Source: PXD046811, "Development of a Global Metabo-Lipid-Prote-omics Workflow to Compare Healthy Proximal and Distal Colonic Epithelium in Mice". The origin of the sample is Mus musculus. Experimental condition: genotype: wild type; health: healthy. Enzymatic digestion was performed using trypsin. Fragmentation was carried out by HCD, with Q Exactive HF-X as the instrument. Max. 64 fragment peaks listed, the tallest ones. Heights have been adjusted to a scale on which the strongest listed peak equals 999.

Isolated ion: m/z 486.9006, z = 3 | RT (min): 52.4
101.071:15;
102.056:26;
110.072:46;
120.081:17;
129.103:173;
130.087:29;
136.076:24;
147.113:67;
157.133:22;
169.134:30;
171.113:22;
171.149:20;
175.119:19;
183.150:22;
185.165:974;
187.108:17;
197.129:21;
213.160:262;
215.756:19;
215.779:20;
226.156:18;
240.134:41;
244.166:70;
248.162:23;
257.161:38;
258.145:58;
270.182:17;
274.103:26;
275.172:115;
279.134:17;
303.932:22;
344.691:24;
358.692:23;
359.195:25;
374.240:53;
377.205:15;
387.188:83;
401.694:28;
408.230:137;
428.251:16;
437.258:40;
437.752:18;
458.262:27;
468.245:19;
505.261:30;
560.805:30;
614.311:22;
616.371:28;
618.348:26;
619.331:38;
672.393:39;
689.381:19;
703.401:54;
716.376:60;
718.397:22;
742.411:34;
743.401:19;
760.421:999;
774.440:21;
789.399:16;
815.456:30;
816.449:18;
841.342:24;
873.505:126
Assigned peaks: 101.071 imm(Q); 102.056 imm(E); 110.072 imm(H); 129.103 y1-H2O; 130.087 y1-NH3; 147.113 y1; 248.162 y2; 359.195 y3-H2O; 377.205 y3; 505.261 y4; 618.348 y5; 689.381 y6; 841.342 b7
Sequence: TSHWEEAIQETK
Confidence in the match: 0.90
Alternative assignments: none close
Elemental formula: C63H95N17O23
Monoisotopic mass: 1457.6787 Da
Precursor error: +0.9 ppm
Explained intensity: 12%
Backbone bonds with an ion: 6 of 11
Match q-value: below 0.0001
Protein: N-acylneuraminate-9-phosphatase (Nanp, Q9CPT3)
Location: 73-84
Organism: Mus musculus
Observed mass: 1457.680 Da